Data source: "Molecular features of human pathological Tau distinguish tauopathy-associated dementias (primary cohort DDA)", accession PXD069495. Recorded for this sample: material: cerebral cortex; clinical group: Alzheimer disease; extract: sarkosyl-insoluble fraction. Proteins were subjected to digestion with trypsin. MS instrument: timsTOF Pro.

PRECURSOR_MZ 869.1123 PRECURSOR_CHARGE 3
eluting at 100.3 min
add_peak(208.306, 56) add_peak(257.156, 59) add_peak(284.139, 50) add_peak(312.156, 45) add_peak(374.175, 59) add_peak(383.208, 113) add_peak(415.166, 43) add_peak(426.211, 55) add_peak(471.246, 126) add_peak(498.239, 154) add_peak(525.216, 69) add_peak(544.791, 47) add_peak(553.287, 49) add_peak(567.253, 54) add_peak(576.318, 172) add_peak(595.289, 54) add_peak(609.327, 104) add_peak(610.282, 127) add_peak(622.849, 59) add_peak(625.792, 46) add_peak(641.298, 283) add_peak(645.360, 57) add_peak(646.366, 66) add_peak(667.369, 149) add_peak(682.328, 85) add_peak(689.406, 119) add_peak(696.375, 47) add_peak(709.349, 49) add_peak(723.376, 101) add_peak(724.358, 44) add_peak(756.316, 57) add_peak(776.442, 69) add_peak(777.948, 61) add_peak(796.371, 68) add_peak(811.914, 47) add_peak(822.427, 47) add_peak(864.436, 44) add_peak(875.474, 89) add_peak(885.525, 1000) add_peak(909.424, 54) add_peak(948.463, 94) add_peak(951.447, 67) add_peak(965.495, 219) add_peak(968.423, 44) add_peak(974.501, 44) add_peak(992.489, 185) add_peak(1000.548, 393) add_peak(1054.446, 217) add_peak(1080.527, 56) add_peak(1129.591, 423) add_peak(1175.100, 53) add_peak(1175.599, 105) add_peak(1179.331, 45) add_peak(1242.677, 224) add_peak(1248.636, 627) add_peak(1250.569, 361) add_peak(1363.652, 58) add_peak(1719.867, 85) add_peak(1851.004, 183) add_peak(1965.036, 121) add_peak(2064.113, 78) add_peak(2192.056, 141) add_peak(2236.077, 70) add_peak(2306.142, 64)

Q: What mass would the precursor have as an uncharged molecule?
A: M = (m/z − 1.00728) × 3 = 2604.315 Da.

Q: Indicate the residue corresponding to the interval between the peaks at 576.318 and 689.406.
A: Measured gap 113.088 versus residue mass 113.084: a match to leucine or isoleucine (L/I).

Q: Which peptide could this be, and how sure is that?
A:
1. EEPWVDPNSPVLLEDPVLC(pam)ALAK (secure)

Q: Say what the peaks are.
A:
885.525 → y8
1129.591 → y10
1000.548 → y9
1250.569 → b11
641.298 → b5
1242.677 → y11
1054.446 → b9
576.318 → y5
498.239 → PWVD internal
667.369 → PVLLED internal
471.246 → LLED internal
1965.036 → y18
689.406 → y6
383.208 → PWV internal
2064.113 → y19
776.442 → y14^2
1363.652 → b12
756.316 → b6
595.289 → PWVDP internal
284.139 → PW internal
312.156 → VDP internal
974.501 → y18-NH3^2

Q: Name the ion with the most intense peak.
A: What appears at m/z 885.525 is y8, namely the last 8 residues (PVLCALAK), charge 1+.

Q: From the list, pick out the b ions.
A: b5, b6, b9, b11 and b12.

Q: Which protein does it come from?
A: Aldo-keto reductase family 1 member C1 (AKR1C1, Q04828), residues 224 to 246 (shared; other genes: 1).